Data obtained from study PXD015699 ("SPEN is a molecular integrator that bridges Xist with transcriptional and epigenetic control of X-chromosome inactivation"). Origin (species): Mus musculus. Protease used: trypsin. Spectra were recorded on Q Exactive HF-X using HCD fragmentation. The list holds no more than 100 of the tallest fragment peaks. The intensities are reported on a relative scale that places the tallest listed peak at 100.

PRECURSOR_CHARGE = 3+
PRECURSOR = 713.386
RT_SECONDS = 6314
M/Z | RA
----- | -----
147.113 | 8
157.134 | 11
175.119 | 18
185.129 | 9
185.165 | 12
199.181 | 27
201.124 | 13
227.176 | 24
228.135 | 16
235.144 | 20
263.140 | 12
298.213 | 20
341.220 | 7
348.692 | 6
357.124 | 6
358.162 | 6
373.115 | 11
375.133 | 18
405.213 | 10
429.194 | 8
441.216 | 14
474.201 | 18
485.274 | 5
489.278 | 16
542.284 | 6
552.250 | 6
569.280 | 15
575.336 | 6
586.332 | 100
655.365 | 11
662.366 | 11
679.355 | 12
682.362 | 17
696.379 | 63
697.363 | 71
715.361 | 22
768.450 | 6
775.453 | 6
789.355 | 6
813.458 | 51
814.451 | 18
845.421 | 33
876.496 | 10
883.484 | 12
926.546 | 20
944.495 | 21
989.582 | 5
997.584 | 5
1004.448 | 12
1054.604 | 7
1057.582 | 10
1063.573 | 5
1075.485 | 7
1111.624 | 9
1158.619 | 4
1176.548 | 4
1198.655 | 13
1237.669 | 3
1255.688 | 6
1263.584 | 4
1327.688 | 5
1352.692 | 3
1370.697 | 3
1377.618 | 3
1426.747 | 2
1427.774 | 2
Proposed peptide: LLAIEDIDPTLVYIQYMK 99%
Mods: none | Chemical formula: C100H160N20O29S | Matched intensity: 28% | Backbone bonds with an ion: 13 of 17 | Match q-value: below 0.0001 | Protein: Cleavage stimulation factor subunit 3 (Cstf3, Q99LI7) | Protein positions: 366-383 | Protein's organism: Mus musculus | Neutral mass: 2137.136 Da
Annotation: {"845.421": "y6", "199.181": "a2", "227.176": "b2", "944.495": "y7", "298.213": "b3", "682.362": "y5", "569.280": "y4", "441.216": "y3", "883.484": "b8", "655.365": "b6", "405.213": "int. YIQ", "1057.582": "y8", "147.113": "y1", "552.250": "y4-NH3", "768.450": "b7", "1255.688": "y10", "358.162": "int. IED", "1063.573": "b10-H2O", "1158.619": "y9", "1370.697": "y11", "1237.669": "y10-H2O", "1352.692": "y11-H2O"}